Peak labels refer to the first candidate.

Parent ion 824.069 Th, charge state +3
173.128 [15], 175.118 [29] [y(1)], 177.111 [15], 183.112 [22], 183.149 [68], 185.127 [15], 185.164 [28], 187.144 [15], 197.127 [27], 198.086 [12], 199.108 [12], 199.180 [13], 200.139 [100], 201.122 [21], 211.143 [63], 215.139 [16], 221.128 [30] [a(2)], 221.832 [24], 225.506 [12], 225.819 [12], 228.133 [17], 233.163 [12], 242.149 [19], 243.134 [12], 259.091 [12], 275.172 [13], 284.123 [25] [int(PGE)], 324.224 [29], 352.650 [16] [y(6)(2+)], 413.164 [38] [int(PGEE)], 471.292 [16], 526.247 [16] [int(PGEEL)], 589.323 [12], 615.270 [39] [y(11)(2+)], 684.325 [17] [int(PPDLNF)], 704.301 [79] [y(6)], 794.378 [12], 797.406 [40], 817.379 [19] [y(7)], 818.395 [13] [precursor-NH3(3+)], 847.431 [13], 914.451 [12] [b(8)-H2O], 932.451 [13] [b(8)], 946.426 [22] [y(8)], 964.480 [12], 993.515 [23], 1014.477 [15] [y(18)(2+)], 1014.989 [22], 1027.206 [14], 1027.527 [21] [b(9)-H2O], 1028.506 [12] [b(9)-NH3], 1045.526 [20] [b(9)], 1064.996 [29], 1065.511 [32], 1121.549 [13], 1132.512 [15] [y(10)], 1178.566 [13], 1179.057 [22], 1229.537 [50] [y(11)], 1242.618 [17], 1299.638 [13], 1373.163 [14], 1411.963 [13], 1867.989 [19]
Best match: TFPPDLNFLPVPGEELPEECAR (fairly confident)
PTMs: none; Chemical formula: C112H168N26O35S; Cleavages seen: 9 of 21; Precursor neutral mass: 2469.185 Da; Order not shown by the fragments: T1-P4, D5-F8, P10-V11, G13-E14, P17-A21

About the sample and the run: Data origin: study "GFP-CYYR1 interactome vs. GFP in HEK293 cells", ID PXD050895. Sample species: Homo sapiens. The digest was prepared with trypsin. MS/MS on Q Exactive HF-X, fragmentation by HCD.